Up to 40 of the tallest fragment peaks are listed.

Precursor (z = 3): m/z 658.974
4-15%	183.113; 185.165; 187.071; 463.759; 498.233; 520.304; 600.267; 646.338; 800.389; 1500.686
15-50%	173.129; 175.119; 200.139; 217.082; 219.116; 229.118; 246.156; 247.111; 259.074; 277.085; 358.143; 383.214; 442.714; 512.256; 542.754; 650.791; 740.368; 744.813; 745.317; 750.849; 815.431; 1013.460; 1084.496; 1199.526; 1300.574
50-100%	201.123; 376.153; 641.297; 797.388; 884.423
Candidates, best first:
#1 VEM[Oxidation]VSITDAESGVEEHAR | confident
Theoretical neutral mass: 1973.9000 Da
Intensity explained: 84%
Bonds covered: 15 of 17
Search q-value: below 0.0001
Stretches of unproven order: V1-E2, S5-I6
Assigned peaks:
- y(1), 175.119
- internal-DA, 187.071
- a(2), 201.123
- internal-TD, 217.082
- internal-M[Oxidation]V-CO, 219.116
- b(2), 229.118
- y(2), 246.156
- internal-M[Oxidation]V, 247.111
- internal-EM[Oxidation]-H2O, 259.074
- internal-EM[Oxidation], 277.085
- b(3)-H2O, 358.143
- b(3), 376.153
- y(3), 383.214
- y(8)(2+), 442.714
- y(9)-H2O(2+), 498.233
- y(4), 512.256
- y(10)(2+), 542.754
- y(11)(2+), 600.267
- y(5), 641.297
- y(12)(2+), 650.791
- y(6), 740.368
- y(14)(2+), 750.849
- y(7), 797.388
- y(15)(2+), 800.389
- y(8), 884.423
- y(9), 1013.460
- y(10), 1084.496
- y(11), 1199.526
- y(12), 1300.574
- y(14), 1500.686

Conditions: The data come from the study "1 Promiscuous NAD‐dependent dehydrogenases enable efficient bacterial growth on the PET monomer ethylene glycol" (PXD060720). Biological source: Paracoccus denitrificans SD1. The sample: material: cells. Cleaved with trypsin. Mass spectrometer Orbitrap Exploris 480, fragmentation HCD.